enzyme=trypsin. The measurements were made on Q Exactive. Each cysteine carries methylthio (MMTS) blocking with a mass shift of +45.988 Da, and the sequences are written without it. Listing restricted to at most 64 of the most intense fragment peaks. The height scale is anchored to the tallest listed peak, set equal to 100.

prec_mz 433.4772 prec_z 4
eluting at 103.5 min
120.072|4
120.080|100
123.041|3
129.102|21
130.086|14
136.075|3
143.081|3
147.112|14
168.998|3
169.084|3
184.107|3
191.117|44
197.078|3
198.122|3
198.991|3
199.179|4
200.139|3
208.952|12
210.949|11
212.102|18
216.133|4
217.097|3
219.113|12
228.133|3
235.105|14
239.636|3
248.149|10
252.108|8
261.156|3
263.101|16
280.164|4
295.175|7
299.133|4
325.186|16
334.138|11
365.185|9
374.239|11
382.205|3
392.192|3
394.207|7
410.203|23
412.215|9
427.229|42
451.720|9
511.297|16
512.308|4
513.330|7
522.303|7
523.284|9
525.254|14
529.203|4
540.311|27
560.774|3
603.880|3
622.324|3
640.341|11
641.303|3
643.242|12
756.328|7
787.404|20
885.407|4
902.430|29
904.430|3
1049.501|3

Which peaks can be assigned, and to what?
147.11: y1 | 374.24: y3 | 511.30: y4 | 640.34: y5 | 787.40: y6 | 394.21: y6^2+ | 902.43: y7 | 451.72: y7^2+ | 1049.50: y8 | 525.25: y8^2+ | 560.77: y9^2+ | 216.13: b2 | 427.23: b4 | 540.31: b5 | 129.10: y1-18 | 130.09: y1-17 | 622.32: y5-18 | 885.41: y7-17 | 198.12: b2-18 | 295.18: b3-18 | 410.20: b4-17 | 522.30: b5-18 | 523.28: b5-17 | 143.08: int AA | 184.11: int PN-28 | 191.12: int AF-28 | 200.14: int NL-28 | 212.10: int PN | 219.11: int AF | 228.13: int NL | 235.11: int FD-28 | 252.11: int HN | 263.10: int FD | 299.13: int SPN | 325.19: int PNL | 334.14: int AFD | 412.22: int SPNL | 529.20: int DFEH | 120.08: F immonium

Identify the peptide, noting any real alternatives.
KSPNLAAFDFEHNIK
Reliability: confident

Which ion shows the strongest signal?
The identity of the m/z 120.080 peak is F immonium: the immonium ion of phenylalanine.